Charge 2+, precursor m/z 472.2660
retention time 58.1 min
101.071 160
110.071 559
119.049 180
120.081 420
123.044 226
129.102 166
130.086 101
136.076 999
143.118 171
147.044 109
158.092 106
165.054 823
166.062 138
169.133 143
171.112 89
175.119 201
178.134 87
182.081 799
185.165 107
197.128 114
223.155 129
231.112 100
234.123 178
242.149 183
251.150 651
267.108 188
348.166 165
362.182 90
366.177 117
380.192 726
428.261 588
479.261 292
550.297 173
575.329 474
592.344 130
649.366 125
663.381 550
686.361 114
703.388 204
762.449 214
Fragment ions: 182.081 is y1 | 251.150 is b2 | 380.192 is b3 | 479.261 is b4 | 592.344 is b5 | 663.381 is b6 | 762.449 is b7 | 362.182 is b3-H2O | 223.155 is a2 | 143.118 is int(AV-CO) | 171.112 is int(AV) | 267.108 is int(HE) | 348.166 is int(HEV-H2O) | 366.177 is int(HEV) | 110.071 is immonium H | 136.076 is immonium Y
Putative peptide: LHEVIAVY
Confidence: 0.99
Runners-up: nothing close
PTMs: none; Calculated monoisotopic mass: 942.5175 Da; Matched intensity: 53%; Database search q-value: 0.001; Termini: one end was not made by the enzyme; Order not shown by the fragments: L1-H2

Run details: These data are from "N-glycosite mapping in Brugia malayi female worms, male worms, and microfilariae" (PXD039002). Species of origin: Brugia malayi. Sample conditions: material: microfilariae; time: microfilariae; treatment: PNGase F deglycosylation in 18O water; extract: total tryptic peptides (no enrichment). Cleavage enzyme: trypsin. Instrument: Q Exactive, HCD.